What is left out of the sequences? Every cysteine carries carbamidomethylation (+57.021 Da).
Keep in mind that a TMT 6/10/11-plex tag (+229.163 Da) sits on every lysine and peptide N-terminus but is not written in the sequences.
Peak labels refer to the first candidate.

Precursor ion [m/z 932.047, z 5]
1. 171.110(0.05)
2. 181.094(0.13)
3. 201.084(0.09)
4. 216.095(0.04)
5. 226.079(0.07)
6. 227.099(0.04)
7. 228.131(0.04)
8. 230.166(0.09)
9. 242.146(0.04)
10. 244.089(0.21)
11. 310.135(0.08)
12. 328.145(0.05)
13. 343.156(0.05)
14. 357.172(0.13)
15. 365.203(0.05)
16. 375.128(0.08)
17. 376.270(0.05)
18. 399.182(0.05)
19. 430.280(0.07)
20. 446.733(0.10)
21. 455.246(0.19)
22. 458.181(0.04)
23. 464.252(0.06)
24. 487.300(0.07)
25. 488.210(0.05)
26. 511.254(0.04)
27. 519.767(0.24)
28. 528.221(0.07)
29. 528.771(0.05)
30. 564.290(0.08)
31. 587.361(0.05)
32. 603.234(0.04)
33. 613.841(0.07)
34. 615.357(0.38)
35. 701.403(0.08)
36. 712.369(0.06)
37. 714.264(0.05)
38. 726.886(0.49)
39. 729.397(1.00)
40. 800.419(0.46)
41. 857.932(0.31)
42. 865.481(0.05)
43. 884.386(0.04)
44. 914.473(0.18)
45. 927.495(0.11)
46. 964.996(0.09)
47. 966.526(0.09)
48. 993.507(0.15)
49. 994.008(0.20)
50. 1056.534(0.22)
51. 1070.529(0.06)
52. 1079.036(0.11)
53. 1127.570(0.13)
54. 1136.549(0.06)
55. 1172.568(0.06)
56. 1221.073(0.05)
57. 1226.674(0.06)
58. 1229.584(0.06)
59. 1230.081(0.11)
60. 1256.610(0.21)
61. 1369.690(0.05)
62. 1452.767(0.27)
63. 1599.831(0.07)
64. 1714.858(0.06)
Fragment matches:
376.270,y1
865.481,y5
966.526,y6
1226.674,y8
613.841,y8++
1452.767,y10
726.886,y10++
1599.831,y11
800.419,y11++
1714.858,y12
857.932,y12++
914.473,y13++
964.996,y14++
993.507,y15++
1079.036,y17++
1136.549,y18++
1229.584,y20++
430.280,b2
487.300,b3
615.357,b4
729.397,b5
927.495,b7
1056.534,b8
1127.570,b9
1256.610,b10
1369.690,b11
1070.529,y17-NH3++
1221.073,y20-NH3++
712.369,b5-NH3
587.361,a4
701.403,a5
171.110,internal LG
201.084,internal EA
216.095,internal QD-CO
227.099,internal PE
228.131,internal IN
242.146,internal LQ
244.089,internal QD
310.135,internal PTE-H2O
328.145,internal PTE
343.156,internal NEV
357.172,internal LQD
375.128,internal QDM
399.182,internal PTEA
458.181,internal NEVD
488.210,internal LQDM
528.221,internal PTEAE
230.166,whole tag
994.008,y15++ M+1
1230.081,y20++ M+1
Likeliest peptide: SLGQNPTEAELQDMINEVDADGNGTIDFPEFLTMMARK [99%]
Calculated monoisotopic mass: 4655.2599 Da | Explained intensity: 85% | Bond coverage: 22 of 37 | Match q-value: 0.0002

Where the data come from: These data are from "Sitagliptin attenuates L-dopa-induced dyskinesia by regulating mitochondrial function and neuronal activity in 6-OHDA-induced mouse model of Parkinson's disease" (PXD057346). Species sampled: Mus musculus. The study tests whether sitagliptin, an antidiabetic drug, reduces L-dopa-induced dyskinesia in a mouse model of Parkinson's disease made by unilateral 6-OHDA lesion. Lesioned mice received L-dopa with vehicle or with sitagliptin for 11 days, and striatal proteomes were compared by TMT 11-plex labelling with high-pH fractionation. Experimental condition: run type: fraction series; material: striatum; mixed conditions: vehicle + L-dopa and sitagliptin + L-dopa; fraction: fraction 11. Digestion was done with trypsin. Acquisition details: instrument Orbitrap Exploris 240, fragmentation HCD.